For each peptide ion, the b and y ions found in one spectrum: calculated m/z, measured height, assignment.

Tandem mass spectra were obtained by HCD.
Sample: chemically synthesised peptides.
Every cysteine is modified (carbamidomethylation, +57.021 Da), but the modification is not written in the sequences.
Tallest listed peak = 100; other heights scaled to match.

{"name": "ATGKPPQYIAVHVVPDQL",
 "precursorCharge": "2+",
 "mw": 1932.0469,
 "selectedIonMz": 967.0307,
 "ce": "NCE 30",
 "mass_to_charge": [173.092,230.114,260.160,358.208,375.187,472.240,514.282,571.309,632.346,680.373,681.880,731.414,788.430,807.436,837.454,843.436,880.988,901.483,956.520,977.541,1027.557,1090.625,1126.625,1253.689,1263.684,1362.753,1461.821,1478.800,1575.853],
 "ab": [2.0,2.0,12.0,11.0,6.0,100.0,2.0,19.0,16.0,2.0,17.0,16.0,41.0,11.0,4.0,3.0,4.0,4.0,5.0,5.0,4.0,2.0,12.0,2.0,7.0,19.0,42.0,9.0,40.0],
 "ann": ["b2+","b3+","y2+","b4+","y3+","y4+","b10++","y5+","b12++","b7+","b13++","b14++","y14++","y7+","b16++","b8+","y16++","b17++","b9+","y9+","b10+","y10+","b11+","y11+","b12+","b13+","b14+","y13+","y14+"]}

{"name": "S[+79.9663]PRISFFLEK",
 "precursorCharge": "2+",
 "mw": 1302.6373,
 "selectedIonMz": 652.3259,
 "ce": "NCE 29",
 "mass_to_charge": [147.113,276.155,311.141,389.239,520.300,534.244,536.308,568.827,683.376,768.344,770.408,883.492,915.412,1028.496,1157.539],
 "ab": [16.0,13.0,2.0,4.0,2.0,1.0,2.0,100.0,1.0,3.0,1.0,3.0,6.0,4.0,3.0],
 "ann": ["y1+","y2+","b5++","y3+","y8++","b4+","y4+","y9++","y5+","b6+","y6+","y7+","b7+","b8+","b9+"]}

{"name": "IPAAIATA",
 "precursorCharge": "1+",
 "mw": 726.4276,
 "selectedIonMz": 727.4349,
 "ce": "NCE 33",
 "mass_to_charge": [191.103,211.144,262.140,282.181,353.218,466.302,537.340,614.351,638.387],
 "ab": [3.0,11.0,3.0,15.0,100.0,27.0,12.0,8.0,4.0],
 "ann": ["y2+","b2+","y3+","b3+","b4+","b5+","b6+","y7+","b7+"]}

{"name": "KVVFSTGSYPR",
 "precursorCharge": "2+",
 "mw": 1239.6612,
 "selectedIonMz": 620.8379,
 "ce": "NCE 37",
 "mass_to_charge": [175.119,228.171,272.172,327.239,522.267,579.289,680.336,767.368,914.437,1013.505,1112.573],
 "ab": [16.9,10.4,13.0,7.8,2.6,15.6,16.9,50.6,77.9,100.0,29.9],
 "ann": ["y1+","b2+","y2+","b3+","y4+","y5+","y6+","y7+","y8+","y9+","y10+"]}

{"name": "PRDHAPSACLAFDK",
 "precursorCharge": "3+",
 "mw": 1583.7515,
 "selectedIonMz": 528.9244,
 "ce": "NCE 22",
 "mass_to_charge": [147.113,253.627,262.140,289.146,337.672,377.184,381.188,409.208,416.707,480.245,496.722,504.745,506.247,540.263,553.264,577.284,588.783,593.329,662.317,719.830,753.360,824.397,832.406,911.429,1008.482],
 "ab": [5.0,5.0,3.0,30.0,6.0,2.0,4.0,2.0,5.0,4.0,8.0,100.0,15.0,11.0,5.0,51.0,9.0,3.0,3.0,10.0,6.0,5.0,1.0,8.0,15.0],
 "ann": ["y1+","b4++","y2+","b5++","b6++","y6++","b7++","y3+","b8++","y4+","b9++","y9++","b4+","y10++","b10++","b5+","b11++","y5+","b12++","b13++","y6+","y7+","b8+","y8+","y9+"]}